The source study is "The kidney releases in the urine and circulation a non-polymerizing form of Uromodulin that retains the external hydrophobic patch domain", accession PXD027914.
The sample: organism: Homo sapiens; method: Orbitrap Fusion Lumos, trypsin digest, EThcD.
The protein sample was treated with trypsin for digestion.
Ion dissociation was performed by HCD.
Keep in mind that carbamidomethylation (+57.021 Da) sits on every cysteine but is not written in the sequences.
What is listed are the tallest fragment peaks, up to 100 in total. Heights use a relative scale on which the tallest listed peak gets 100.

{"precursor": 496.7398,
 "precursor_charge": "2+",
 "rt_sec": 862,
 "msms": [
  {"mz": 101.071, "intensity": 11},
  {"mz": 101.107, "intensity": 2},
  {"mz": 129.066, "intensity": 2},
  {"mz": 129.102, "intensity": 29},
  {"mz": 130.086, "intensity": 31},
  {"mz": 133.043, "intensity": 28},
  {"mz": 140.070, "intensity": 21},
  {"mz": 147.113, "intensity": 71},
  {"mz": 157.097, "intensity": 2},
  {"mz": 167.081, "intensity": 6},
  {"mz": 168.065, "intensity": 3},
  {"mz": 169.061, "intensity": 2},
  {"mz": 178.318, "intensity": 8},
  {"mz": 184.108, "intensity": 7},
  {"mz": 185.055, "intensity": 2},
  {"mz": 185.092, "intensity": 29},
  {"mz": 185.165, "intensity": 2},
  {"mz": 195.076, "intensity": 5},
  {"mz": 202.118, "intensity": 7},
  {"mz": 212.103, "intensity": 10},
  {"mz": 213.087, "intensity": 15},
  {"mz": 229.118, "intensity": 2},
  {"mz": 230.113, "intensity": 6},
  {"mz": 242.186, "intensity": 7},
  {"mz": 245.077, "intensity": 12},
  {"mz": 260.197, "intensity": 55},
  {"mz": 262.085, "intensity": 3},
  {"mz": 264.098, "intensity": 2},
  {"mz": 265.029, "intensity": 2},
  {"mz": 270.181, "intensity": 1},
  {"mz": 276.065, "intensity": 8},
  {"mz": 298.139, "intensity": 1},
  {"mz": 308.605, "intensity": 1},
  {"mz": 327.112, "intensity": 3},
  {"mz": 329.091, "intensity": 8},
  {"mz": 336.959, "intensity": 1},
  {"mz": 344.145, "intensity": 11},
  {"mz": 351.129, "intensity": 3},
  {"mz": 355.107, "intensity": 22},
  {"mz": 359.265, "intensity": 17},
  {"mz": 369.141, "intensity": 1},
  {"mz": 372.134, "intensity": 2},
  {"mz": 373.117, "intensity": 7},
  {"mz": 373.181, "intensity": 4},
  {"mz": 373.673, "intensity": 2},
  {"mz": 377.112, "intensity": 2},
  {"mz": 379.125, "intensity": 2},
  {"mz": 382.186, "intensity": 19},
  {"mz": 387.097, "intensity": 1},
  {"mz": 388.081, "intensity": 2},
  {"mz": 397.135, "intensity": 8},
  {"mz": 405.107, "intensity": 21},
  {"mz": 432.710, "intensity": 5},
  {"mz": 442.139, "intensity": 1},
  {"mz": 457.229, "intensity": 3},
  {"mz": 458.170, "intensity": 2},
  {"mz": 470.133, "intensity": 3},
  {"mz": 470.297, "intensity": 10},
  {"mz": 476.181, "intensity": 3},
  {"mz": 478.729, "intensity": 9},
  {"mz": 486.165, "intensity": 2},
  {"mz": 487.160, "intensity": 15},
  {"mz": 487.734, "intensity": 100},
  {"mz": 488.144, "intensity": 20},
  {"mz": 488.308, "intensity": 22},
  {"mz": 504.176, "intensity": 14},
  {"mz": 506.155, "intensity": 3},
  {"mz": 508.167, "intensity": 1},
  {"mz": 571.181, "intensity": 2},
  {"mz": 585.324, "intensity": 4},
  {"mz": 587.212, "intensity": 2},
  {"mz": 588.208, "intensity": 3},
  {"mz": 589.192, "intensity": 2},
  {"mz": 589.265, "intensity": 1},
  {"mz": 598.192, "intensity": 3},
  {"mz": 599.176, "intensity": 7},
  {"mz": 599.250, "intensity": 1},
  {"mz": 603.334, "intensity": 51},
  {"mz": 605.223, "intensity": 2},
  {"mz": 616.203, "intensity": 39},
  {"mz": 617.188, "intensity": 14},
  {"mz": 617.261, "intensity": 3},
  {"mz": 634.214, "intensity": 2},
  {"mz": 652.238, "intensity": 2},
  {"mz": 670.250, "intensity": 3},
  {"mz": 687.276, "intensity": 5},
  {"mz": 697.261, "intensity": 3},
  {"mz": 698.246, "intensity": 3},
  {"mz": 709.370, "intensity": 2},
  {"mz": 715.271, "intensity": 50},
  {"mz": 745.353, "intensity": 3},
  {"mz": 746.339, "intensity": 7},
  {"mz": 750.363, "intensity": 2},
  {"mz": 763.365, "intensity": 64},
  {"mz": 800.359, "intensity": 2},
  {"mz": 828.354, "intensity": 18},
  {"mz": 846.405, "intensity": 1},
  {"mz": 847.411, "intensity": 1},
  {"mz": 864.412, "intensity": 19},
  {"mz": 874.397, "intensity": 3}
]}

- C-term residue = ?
  K, that is, lysine.

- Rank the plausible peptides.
  QTCDEVLK
Reliability: 0.99

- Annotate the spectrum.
  101.071 a1+, 101.107 imm(K), 129.102 y1-H2O+, 130.086 y1-NH3+, 133.043 imm(C(cam)), 147.113 y1+, 202.118 a2+, 212.103 b2-H2O+, 213.087 b2-NH3+, 229.118 EV internal, 230.113 b2+, 242.186 y2-H2O+, 245.077 DE internal, 260.197 y2+, 262.085 TC internal, 276.065 CD internal, 344.145 DEV internal, 359.265 y3+, 372.134 b3-H2O+, 373.117 b3-NH3+, 373.181 y6-H2O++, 373.673 y6-NH3++, 377.112 TCD internal, 382.186 y6++, 387.097 CDE-H2O internal, 405.107 CDE internal, 432.710 y7++, 457.229 DEVL internal, 470.297 y4-H2O+, 487.160 b4-H2O+, 487.734 precursor-H2O++, 488.144 b4-NH3+, 488.308 y4+, 504.176 CDEV internal, 506.155 TCDE internal, 585.324 y5-H2O+, 603.334 y5+, 616.203 b5-H2O+, 617.188 b5-NH3+, 634.214 b5+, 715.271 b6-H2O+, 745.353 y6-H2O+, 746.339 y6-NH3+, 763.365 y6+, 828.354 b7-H2O+, 846.405 y7-H2O+, 864.412 y7+

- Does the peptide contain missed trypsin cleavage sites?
  There are none.

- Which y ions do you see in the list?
  y1, y2, y3, y4, y5, y6 and y7.

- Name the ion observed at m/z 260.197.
  You are looking at y2+ at m/z 260.197, which corresponds to the last 2 residues (LK), charge 1+.

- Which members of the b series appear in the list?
  b2 and b5.